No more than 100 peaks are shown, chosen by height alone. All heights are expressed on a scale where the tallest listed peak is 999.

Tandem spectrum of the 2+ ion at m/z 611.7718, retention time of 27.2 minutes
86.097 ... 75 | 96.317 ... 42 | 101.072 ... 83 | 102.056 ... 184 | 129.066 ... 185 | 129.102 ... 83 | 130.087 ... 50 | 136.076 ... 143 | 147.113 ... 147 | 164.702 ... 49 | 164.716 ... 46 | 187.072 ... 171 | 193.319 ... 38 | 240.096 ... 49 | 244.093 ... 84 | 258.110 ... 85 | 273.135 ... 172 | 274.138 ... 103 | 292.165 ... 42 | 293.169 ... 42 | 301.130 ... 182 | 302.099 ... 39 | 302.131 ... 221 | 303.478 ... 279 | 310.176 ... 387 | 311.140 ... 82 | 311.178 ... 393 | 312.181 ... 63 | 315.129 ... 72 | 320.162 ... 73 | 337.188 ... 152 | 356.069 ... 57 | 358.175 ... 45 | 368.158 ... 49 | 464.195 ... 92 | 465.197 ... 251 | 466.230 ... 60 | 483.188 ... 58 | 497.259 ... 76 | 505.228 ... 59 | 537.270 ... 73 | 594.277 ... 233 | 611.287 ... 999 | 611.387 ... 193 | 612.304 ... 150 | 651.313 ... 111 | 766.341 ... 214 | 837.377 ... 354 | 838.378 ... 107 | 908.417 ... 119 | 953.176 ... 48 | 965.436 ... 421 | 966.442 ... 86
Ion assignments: 101.072 [a2], 102.056 [imm E], 129.066 [b2], 129.102 [y1-H2O], 130.087 [y1-NH3], 147.113 [y1], 240.096 [b3-H2O], 244.093 [internal GEG], 258.110 [b3], 315.129 [b4], 320.162 [y2-NH3], 337.188 [y2], 368.158 [b5-H2O], 466.230 [y3], 537.270 [y4], 651.313 [y5], 766.341 [y6], 837.377 [y7], 838.378 [y7 13C], 908.417 [y8], 965.436 [y9], 966.442 [y9 13C]
Best hit: AGEGAADNAEW[Trp->Kynurenin]K
Conf.: 0.90
Formula: C50H75N15O21; Calculated mass: 1221.5262 Da; Mass error: +2.3 ppm; Intensity explained: 37%; Backbone bonds with an ion: 10 of 11; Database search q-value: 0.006; Measured neutral mass: 1221.529 Da; Stretches of unproven order: A1-G2

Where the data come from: Taxon: Drosophila melanogaster. The sample: material: cultured cells; medium: Schneider's Drosophila medium; time: 48 h. Proteins were proteolysed with trypsin. MS instrument: Q Exactive HF | fragmentation: HCD.